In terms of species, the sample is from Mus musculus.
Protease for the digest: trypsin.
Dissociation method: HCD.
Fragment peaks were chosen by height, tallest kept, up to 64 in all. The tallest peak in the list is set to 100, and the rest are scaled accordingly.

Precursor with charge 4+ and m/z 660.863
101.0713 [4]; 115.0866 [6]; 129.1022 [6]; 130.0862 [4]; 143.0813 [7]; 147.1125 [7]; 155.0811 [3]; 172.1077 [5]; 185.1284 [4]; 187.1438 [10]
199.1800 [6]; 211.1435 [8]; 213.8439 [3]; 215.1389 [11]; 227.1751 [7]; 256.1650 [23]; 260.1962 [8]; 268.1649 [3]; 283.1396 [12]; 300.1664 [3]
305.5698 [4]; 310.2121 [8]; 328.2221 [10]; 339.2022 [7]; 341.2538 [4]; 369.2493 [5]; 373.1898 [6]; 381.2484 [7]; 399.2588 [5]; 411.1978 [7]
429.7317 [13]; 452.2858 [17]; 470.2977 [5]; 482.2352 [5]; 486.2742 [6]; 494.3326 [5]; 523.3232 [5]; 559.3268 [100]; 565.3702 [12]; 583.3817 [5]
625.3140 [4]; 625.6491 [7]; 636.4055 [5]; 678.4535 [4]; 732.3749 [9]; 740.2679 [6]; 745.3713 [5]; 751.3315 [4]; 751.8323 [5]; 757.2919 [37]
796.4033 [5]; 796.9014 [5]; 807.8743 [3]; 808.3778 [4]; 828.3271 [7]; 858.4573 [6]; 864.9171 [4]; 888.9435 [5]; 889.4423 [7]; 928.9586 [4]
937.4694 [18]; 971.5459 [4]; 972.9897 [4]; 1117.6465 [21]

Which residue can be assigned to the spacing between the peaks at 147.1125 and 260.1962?
The difference is 113.0837, which corresponds to leucine or isoleucine (L/I), residue mass 113.0841.

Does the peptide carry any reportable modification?
Yes. Modification entry: carbamidomethylation on C14.

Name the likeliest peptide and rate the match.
{"AALLTILAPGQQAC(+57.02)DPRPQEHLIK": 0.99}

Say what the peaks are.
imm. Q = 101.0713 | a2 = 115.0866 | y1-H2O = 129.1022 | y1-NH3 = 130.0862 | b2 = 143.0813 | y1 = 147.1125 | int PG = 155.0811 | int AL = 185.1284 | y3++ = 187.1438 | int LL-CO = 199.1800 | int LT = 215.1389 | int LL = 227.1751 | b3 = 256.1650 | y2 = 260.1962 | int PGQ = 283.1396 | int LLT-H2O = 310.2121 | int LLT = 328.2221 | int LAPG = 339.2022 | a4 = 341.2538 | b4 = 369.2493 | int ALLT = 399.2588 | int PGQQ = 411.1978 | b5-H2O = 452.2858 | b5 = 470.2977 | int PGQQA = 482.2352 | y9++ = 559.3268 | b6-H2O = 565.3702 | b6 = 583.3817 | y16+++ = 625.3140 | y16+++ 13C = 625.6491 | b7-H2O = 678.4535 | y12++ = 732.3749 | int PRPQEH = 745.3713 | y13++ = 796.4033 | y13++ 13C = 796.9014 | y17++ = 972.9897 | y9 = 1117.6465

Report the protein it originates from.
Cartilage intermediate layer protein 2 (Cilp2, D3Z7H8), residues 373 to 396.

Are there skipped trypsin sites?
Missed sites: 0.

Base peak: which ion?
m/z 559.3268 = y9++; the last 9 residues (PRPQEHLIK), charge 2+.